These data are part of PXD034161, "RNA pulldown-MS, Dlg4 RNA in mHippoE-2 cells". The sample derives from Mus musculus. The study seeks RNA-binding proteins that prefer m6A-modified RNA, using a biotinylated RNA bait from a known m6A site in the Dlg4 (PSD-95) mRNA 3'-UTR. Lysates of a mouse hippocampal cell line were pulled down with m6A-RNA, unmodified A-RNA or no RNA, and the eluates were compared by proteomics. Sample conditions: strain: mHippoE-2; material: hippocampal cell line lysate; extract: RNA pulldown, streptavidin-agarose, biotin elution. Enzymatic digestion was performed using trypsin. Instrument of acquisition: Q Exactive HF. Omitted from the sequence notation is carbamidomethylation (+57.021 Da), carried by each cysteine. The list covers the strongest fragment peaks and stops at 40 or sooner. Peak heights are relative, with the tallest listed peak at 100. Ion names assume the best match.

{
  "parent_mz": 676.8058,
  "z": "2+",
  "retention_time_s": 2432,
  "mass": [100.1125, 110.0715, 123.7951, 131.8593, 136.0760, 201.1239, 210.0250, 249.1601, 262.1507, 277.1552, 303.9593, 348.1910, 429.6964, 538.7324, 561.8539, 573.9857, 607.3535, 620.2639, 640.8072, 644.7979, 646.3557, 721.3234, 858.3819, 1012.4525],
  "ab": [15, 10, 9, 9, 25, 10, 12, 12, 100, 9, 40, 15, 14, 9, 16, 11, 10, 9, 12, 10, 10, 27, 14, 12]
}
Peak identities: y2 +SR = 262.15 | y6 = 721.32 | y7 +H = 858.38 | y7++ = 429.70 | y9++ +AM(ox) = 538.73 | y10++ +Y = 620.26 | b2 +IY = 277.16 | b3 +A = 348.19 | y9-CH4SO = 1012.45 | a2 = 249.16 | Imm-H = 110.07 | Imm-Y = 136.08
Candidate peptides:
  IYAM(ox)HWGTDSR, confident, 99%
Modifications: oxidation on M4; Molecular formula: C59H85N17O18S; Theoretical neutral mass: 1351.5979 Da; Precursor error: -0.6 ppm; Backbone bonds with an ion: 6 of 10; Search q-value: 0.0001; Observed mass: 1351.597 Da; Residues whose order the peaks leave open: W6-D9, S10-R11